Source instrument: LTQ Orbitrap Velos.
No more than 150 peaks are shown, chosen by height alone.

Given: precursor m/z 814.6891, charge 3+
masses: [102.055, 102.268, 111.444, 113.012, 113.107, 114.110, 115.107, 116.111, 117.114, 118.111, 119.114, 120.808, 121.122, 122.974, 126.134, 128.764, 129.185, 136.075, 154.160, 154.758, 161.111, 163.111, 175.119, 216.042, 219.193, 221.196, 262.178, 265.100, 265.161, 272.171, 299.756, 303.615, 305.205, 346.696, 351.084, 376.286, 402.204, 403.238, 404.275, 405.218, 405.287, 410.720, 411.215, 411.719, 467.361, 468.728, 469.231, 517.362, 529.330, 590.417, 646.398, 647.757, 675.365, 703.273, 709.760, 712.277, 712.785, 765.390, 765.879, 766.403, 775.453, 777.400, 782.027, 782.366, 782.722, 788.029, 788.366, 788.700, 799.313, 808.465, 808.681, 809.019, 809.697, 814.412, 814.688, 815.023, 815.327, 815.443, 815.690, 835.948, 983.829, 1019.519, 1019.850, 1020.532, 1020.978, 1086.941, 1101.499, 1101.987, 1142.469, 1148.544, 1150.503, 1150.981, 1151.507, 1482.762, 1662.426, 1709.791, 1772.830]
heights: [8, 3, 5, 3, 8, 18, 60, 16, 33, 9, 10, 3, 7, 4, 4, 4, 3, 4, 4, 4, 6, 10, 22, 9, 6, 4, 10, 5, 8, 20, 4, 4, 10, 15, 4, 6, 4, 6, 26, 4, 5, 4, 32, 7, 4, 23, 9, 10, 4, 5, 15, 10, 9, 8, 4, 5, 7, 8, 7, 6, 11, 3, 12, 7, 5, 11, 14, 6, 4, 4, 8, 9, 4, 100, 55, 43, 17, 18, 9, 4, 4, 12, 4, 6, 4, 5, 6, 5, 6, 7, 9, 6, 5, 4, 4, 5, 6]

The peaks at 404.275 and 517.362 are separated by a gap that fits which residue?
Delta = 113.087; match: leucine or isoleucine (L/I) (residue mass 113.084).

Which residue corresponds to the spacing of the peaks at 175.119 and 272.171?
The gap amounts to 97.052; the matching residue is proline (P) at residue mass 97.053.

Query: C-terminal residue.
Arginine, written R.

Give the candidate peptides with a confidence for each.
(+304.21)-VIEEEDEY(+79.97)DDEYTRPR, 0.98

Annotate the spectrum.
reporter ion 115.107
p+++ 814.688
p+++ isotope 815.023
reporter ion 117.114
y6++ 411.215
b1 404.275
y7++ 468.728
y1 175.119
y2 272.171
reporter ion 114.110
reporter ion 116.111
y5++ 346.696
b3 646.398
b6 1019.519
p-H3PO4+++ 782.027
b4 775.453
reporter ion 119.114
b2 517.362
y9++ 647.757
reporter ion 118.111
p-H2O+++ isotope 809.019
y7++ isotope 469.231
y5-NH3 675.365
imm(Y(ph)) 216.042
y4++ 265.161
reporter ion 113.107
y10-H2O++ 703.273
p-H2O+++ 808.681
imm(E) 102.055
p-H3PO4+++ isotope 782.366
y10++ isotope 712.785
y6++ isotope 411.719
b7 1148.544
reporter ion 121.122
b6 isotope 1020.532
a1 376.286
y10++ 712.277
y6-H2O++ 402.204
imm(Y) 136.075

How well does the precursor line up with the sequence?
From the calculated m/z, 814.6932, an error of -5.1 ppm follows.

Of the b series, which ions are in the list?
b1, b2, b3, b4, b6 and b7.

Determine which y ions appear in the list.
y1, y2, y4, y5, y6, y7, y9 and y10.

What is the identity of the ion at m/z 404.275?
The signal at m/z 404.275 is annotated b1: the first residue (V), charge 1+.